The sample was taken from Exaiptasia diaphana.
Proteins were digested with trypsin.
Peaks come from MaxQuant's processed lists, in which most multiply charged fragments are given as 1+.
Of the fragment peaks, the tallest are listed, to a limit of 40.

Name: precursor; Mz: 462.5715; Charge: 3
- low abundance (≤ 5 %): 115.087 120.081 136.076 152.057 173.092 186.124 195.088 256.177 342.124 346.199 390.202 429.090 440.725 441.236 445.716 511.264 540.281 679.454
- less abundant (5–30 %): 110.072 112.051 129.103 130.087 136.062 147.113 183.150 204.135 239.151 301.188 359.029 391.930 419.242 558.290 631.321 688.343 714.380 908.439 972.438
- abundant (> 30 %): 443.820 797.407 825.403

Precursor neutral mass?
Using (m/z − 1.00728) × 3, the mass is 1384.693 Da.

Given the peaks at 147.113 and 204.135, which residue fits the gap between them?
Peak-to-peak difference 57.022; matches glycine (G), residue mass 57.021.

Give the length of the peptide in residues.
The peptide has 12 residues.

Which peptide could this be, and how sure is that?
VRYPDGHM(ox)IPGK - 98%

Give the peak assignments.
y1+ (147.113), y2+ (204.135), y3+ (301.188), b2+ (256.177), b3+ (419.242), b5+ (631.321), b6+ (688.343), b7+ (825.403), b8+ (972.438), y1-H2O+ (129.103), y1-NH3+ (130.087), y2-H2O+ (186.124), b2-NH3+ (239.151), b8-CH4SO+ (908.439), a7+ (797.407), GHM(ox) internal (342.124), immonium H (110.072), immonium Y (136.076)